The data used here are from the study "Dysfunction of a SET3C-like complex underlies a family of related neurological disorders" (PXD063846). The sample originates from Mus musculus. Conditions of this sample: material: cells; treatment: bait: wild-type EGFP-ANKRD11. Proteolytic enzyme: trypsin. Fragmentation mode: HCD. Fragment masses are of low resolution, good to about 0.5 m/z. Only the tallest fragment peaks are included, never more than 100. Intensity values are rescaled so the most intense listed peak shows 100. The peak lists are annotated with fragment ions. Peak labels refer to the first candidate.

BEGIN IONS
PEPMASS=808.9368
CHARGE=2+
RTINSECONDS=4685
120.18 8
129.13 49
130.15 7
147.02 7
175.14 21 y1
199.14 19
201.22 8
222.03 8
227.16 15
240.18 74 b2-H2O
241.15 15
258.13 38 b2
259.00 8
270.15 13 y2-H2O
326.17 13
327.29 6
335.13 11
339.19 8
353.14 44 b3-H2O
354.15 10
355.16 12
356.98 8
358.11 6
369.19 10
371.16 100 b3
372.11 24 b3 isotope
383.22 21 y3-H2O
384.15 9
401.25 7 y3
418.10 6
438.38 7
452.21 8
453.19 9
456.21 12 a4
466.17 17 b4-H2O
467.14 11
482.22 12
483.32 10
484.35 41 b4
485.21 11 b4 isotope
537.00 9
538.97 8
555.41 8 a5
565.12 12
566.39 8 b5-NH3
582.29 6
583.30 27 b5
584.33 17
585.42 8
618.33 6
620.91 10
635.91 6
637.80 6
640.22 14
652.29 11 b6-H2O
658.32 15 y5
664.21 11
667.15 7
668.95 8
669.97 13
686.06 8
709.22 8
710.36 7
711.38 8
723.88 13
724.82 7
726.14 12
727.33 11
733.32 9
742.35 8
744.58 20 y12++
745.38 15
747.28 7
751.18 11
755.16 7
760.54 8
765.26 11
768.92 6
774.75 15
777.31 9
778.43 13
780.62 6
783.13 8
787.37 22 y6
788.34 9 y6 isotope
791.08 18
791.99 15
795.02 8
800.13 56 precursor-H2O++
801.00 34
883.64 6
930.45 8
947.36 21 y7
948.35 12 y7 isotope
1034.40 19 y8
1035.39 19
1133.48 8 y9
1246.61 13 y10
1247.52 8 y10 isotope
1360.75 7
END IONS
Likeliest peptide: EKLIVSC[Carbamidomethyl]EQEILR - 99%
Mods: carbamidomethylation on C7 | Formula: C69H121N19O23S | Calculated mass: 1615.8603 Da | Precursor error: -0.8 ppm | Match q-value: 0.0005 | Protein's organism: Mus musculus | Precursor neutral mass: 1615.859 Da | Order not shown by the fragments: Q9-E10